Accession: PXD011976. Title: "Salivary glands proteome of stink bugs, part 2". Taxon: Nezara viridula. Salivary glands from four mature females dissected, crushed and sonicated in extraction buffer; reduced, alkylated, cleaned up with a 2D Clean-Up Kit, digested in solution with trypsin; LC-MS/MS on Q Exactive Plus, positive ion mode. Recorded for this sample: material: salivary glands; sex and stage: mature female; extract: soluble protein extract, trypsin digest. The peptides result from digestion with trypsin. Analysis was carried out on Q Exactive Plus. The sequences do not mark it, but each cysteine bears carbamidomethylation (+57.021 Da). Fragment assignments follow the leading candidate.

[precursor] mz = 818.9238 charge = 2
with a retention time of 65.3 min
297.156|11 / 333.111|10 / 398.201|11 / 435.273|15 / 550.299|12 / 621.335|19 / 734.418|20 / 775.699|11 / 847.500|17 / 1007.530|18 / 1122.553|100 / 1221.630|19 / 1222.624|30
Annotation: y3 +LFR 435.273; y4 +D 550.299; y5 +A 621.335; y6 +I 734.418; y7 +L 847.500; y8 +C 1007.530; y9 +D 1122.553; y10 +V 1221.630; b3-H2O 297.156; b4-H2O 398.201
Peptide: ISNTVDCLIADLFR
P(correct): 99%
Not ruled out: none
Molecular formula: C71H117N19O23S
Intensity explained: 83%
Bonds covered: 8 of 13
Source protein: Pyridoxal-dependent decarboxylase domain-containing protein 1 (NEZAVI_LOCUS2225, A0A9P0E3Q7)
Observed mass: 1635.833 Da
Order taken from the database: I1-T4, L12-R14